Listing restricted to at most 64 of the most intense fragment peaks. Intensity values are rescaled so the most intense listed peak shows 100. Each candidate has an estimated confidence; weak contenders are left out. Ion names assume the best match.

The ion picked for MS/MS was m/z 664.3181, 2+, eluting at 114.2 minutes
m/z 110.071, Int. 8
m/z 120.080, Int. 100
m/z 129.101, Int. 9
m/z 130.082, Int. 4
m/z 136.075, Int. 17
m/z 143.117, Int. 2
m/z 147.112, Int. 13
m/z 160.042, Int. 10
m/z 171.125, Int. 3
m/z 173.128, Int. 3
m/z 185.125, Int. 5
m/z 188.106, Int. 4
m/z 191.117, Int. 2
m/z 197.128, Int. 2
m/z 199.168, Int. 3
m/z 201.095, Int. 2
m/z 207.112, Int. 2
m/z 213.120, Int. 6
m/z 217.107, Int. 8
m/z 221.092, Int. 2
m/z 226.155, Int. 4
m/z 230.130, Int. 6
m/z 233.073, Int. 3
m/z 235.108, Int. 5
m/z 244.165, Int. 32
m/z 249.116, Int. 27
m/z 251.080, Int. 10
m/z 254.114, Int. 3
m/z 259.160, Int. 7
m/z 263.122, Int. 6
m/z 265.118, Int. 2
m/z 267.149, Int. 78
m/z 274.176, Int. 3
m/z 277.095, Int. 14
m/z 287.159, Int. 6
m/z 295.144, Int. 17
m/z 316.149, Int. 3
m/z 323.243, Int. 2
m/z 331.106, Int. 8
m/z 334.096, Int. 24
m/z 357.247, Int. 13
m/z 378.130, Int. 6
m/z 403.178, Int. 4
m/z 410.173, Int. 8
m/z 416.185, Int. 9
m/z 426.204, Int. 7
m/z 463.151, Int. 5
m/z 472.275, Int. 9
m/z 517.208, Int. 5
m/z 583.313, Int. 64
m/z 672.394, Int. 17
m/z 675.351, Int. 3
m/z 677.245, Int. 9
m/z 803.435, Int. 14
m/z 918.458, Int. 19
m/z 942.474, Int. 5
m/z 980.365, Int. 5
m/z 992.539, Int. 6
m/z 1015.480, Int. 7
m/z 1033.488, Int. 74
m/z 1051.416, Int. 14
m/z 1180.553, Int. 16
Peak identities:
147.112  y1
244.165  y2
357.247  y3
472.275  y4
672.394  y6
803.435  y7
918.458  y8
1033.488  y9
1180.553  y10
295.144  b2
410.173  b3
129.101  y1-H2O
226.155  y2-H2O
1015.480  y9-H2O
267.149  a2
316.149  int. TVD
378.130  int. FDD
463.151  int. DDMT
120.080  immonium F
Call: FFDDMTVDLPK
Probability correct: 99%
Mods: none | Molecular formula: C61H90N12O19S | Theoretical neutral mass: 1326.6166 Da | Share of listed intensity explained: 57% | Bond coverage: 9 of 10 | Protein match: Cytoplasmic aconitate hydratase (HPBE_LOCUS6365, A0A3P8ATS3) | Residues: 646-656 | Neutral mass: 1326.622 Da

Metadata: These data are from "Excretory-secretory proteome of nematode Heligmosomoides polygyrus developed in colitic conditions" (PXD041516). Material from Heligmosomoides polygyrus bakeri was analysed. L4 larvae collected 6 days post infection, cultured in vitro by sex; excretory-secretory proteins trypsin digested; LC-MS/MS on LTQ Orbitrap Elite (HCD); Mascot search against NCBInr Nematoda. The sample: material: excretory-secretory products; time: L4 stage (6 days post infection). Digestion of the proteins employed trypsin. The measurements were made on LTQ Orbitrap Elite.